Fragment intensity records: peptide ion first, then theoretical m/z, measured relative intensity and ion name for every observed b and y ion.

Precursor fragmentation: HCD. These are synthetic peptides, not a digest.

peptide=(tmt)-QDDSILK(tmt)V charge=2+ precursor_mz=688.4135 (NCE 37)
358.229 -- 35.0 "b1", 473.256 -- 57.0 "b2", 475.344 -- 61.0 "y2", 588.283 -- 100.0 "b3"
588.428 -- 44.0 "y3", 629.874 -- 51.0 "b7^2+", 675.315 -- 40.0 "b4", 701.512 -- 9.0 "y4"
788.399 -- 37.0 "b5", 788.544 -- 59.0 "y5", 901.483 -- 38.0 "b6", 903.571 -- 29.0 "y6"
1018.598 -- 17.0 "y7"

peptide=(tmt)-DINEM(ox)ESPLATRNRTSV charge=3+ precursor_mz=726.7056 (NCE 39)
118.086 -- 3.0 "y1", 205.118 -- 8.0 "y2", 306.166 -- 1.0 "y3", 345.197 -- 100.0 "b1"
366.709 -- 8.0 "y6^2+", 452.752 -- 3.0 "y8^2+", 458.281 -- 42.0 "b2", 462.267 -- 5.0 "y4"
509.294 -- 2.0 "y9^2+", 557.820 -- 18.0 "y10^2+", 572.324 -- 62.0 "b3", 576.310 -- 9.0 "y5"
601.336 -- 23.0 "y11^2+", 665.857 -- 5.0 "y12^2+", 701.367 -- 56.0 "b4", 739.375 -- 2.0 "y13^2+"
848.402 -- 3.0 "b5", 936.975 -- 1.0 "b14^2+", 977.445 -- 1.0 "b6", 1064.477 -- 1.0 "b7"
1114.633 -- 2.0 "y10"

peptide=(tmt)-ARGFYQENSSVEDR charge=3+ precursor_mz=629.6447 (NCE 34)
175.119 -- 100.0 "y1", 290.146 -- 78.6 "y2", 412.734 -- 7.1 "b5^2+", 419.188 -- 7.1 "y3"
476.764 -- 21.4 "b6^2+", 518.257 -- 7.1 "y4", 541.285 -- 21.4 "b7^2+", 598.307 -- 14.3 "b8^2+"
605.289 -- 14.3 "y5", 641.823 -- 14.3 "b9^2+", 685.339 -- 14.3 "b10^2+", 692.321 -- 14.3 "y6"
799.394 -- 14.3 "b12^2+", 806.364 -- 14.3 "y7", 856.908 -- 14.3 "b13^2+"

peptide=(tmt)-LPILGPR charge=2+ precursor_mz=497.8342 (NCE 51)
175.119 -- 23.0 "y1", 272.172 -- 12.0 "y2", 329.193 -- 15.0 "y3", 343.254 -- 100.0 "b1"
440.307 -- 24.0 "b2", 442.277 -- 12.0 "y4", 553.391 -- 22.0 "b3", 555.361 -- 5.0 "y5"
652.414 -- 16.0 "y6", 666.475 -- 2.0 "b4", 723.497 -- 1.0 "b5"

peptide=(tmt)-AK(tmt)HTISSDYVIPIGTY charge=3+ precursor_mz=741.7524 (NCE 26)
182.081 -- 8.8 "y1", 283.129 -- 4.4 "y2", 340.150 -- 3.3 "y3", 505.332 -- 3.3 "b5^2+"
548.848 -- 1.1 "b6^2+", 550.287 -- 42.8 "y5", 592.364 -- 1.1 "b7^2+", 649.877 -- 17.6 "b8^2+"
663.371 -- 2.2 "y6", 731.409 -- 47.2 "b9^2+", 780.943 -- 100.0 "b10^2+", 837.485 -- 96.7 "b11^2+"
886.011 -- 2.2 "b12^2+", 942.553 -- 4.4 "b13^2+", 971.064 -- 1.1 "b14^2+"

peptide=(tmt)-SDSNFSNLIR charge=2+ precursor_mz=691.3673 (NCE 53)
175.119 -- 100.0 "y1", 288.203 -- 13.0 "y2", 317.202 -- 22.0 "b1", 401.287 -- 6.0 "y3"
432.229 -- 72.0 "b2", 515.330 -- 4.0 "y4", 519.261 -- 40.0 "b3", 602.362 -- 4.0 "y5"
633.304 -- 98.0 "b4", 749.430 -- 3.0 "y6", 780.373 -- 18.0 "b5", 867.405 -- 8.0 "b6"
950.505 -- 4.0 "y8", 981.448 -- 7.0 "b7"

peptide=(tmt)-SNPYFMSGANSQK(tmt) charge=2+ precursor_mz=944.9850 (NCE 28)
376.276 -- 25.0 "y1", 431.245 -- 100.0 "b2", 838.430 -- 25.0 "b5", 920.500 -- 50.0 "y7"
1051.540 -- 50.0 "y8", 1198.609 -- 25.0 "y9", 1458.725 -- 50.0 "y11"

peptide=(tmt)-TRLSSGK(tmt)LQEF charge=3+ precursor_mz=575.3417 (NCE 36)
166.086 -- 100.0 "y1", 244.163 -- 42.9 "b2^2+", 295.129 -- 5.7 "y2", 300.705 -- 5.7 "b3^2+"
331.218 -- 11.4 "b1", 344.221 -- 11.4 "b4^2+", 387.737 -- 5.7 "b5^2+", 416.248 -- 5.7 "b6^2+"
423.187 -- 8.6 "y3", 487.319 -- 8.6 "b2", 594.877 -- 57.1 "b7^2+", 651.419 -- 62.8 "b8^2+"
697.404 -- 14.3 "y10^2+", 715.448 -- 65.7 "b9^2+", 779.969 -- 28.6 "b10^2+", 831.489 -- 37.1 "b6"
893.529 -- 8.6 "y5", 950.551 -- 28.6 "y6", 1037.583 -- 17.1 "y7", 1124.615 -- 20.0 "y8"
1237.699 -- 11.4 "y9"